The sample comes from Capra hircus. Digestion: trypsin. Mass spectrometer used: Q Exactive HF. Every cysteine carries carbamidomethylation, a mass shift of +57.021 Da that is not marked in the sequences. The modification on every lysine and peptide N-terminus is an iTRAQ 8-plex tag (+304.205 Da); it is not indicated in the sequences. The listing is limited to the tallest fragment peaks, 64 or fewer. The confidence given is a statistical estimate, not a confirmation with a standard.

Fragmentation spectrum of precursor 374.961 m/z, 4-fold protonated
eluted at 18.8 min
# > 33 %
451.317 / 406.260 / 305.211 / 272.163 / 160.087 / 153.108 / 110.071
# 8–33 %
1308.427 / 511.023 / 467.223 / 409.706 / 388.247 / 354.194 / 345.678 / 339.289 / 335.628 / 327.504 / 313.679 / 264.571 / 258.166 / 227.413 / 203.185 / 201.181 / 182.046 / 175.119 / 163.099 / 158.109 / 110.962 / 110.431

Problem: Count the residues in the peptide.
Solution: The peptide has 7 residues.

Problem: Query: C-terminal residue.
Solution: Lysine [K].

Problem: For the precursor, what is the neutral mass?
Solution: 1495.815 Da, calculated as (m/z − 1.00728) × 4.

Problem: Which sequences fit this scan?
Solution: THM[Oxidation]QDLK (0.99)

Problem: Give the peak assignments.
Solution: [(110.071, "immonium H"), (272.163, "b2^2"), (305.211, "tag ion"), (345.678, "b3^2"), (406.260, "b1"), (409.706, "b4^2"), (451.317, "y1"), (467.223, "b5^2")]

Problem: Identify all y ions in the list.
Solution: y1.

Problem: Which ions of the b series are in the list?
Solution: b1, b2, b3, b4 and b5.

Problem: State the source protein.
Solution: Septin 4 (SEPTIN4, A0A8C2PDK7), residues 489 to 495; number of other genes with the same peptide: 3.

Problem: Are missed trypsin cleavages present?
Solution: No, none.